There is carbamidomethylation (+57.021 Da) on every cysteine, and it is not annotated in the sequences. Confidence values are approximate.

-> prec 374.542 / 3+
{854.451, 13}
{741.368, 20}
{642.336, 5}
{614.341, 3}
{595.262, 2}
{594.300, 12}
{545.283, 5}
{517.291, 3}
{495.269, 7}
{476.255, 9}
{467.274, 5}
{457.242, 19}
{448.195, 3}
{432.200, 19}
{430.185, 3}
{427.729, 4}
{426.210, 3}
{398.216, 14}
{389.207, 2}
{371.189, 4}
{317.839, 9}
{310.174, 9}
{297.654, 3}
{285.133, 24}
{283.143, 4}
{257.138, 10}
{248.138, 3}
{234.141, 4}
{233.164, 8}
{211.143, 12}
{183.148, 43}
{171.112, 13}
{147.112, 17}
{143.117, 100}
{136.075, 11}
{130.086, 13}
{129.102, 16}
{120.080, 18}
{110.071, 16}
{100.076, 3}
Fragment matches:
147.11: y1 +K
310.17: y2 +Y
457.24: y3 +F
594.30: y4 +H
297.65: y4 2+
741.37: y5 +F
371.19: y5 2+
854.45: y6 +L
427.73: y6 2+
476.26: y7 2+ +P
317.84: y7 3+
171.11: b2 +AV
129.10: y1-H2O
130.09: y1-NH3
143.12: a2
183.15: int PL-CO
211.14: int PL
257.14: int FH-CO
285.13: int FH
398.22: int LFH
432.20: int FHF
448.20: int HFY
495.27: int PLFH
545.28: int LFHF
595.26: int FHFY
642.34: int PLFHF
110.07: Imm-H
120.08: Imm-F
136.08: Imm-Y
Proposed peptide: AVPLFHFYK 99%
Formula: C58H80N12O11 | Backbone bonds with an ion: 7 of 8 | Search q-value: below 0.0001 | Neutral mass: 1120.604 Da | Order not fixed by the main ion series: A1-V2

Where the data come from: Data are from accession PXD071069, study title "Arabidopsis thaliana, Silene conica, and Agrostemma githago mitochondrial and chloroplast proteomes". Recorded for this sample: organism: Arabidopsis thaliana; strain: Col-0; material: purified chloroplasts from rosette leaves; time: about 9 weeks after sowing; medium: potting mix, short day (10 h light); extract: PreOmics iST lysis, S-trap tryptic digest. Digested with trypsin. Data were collected with HCD fragmentation on Q Exactive HF.